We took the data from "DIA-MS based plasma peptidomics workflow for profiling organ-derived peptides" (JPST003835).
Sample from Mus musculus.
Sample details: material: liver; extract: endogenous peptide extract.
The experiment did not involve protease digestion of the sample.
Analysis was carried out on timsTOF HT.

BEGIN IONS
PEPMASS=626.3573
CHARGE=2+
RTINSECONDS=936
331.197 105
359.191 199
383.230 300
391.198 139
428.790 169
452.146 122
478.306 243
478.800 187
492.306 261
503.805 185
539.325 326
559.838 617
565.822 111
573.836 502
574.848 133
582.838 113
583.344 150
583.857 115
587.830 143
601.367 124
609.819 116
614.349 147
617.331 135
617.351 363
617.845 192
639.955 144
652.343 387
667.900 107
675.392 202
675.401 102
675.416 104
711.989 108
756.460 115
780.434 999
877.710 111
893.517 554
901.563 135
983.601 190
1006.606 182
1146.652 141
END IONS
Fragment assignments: [(652.343, "y5"), (780.434, "y6"), (893.517, "y7"), (1006.606, "y8"), (503.805, "y8++"), (539.325, "y9++"), (582.838, "y10++"), (359.191, "b4"), (756.460, "b7"), (983.601, "b9"), (492.306, "b9++"), (1146.652, "b10"), (573.836, "b10++"), (583.344, "b6-NH3"), (331.197, "a4"), (617.351, "p-H2O++"), (617.845, "p-NH3++"), (391.198, "internal NLY")]
Interpretation: SSAILKRNLYS, 99%
Mods: none; Share of listed intensity explained: 58%; Cleavages seen: 9 of 10; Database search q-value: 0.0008; From protein: All-trans-retinol 13,14-reductase (Retsat, Q64FW2); Residues: 583-593; Neutral mass: 1250.700 Da; Order not fixed by the main ion series: N8-L9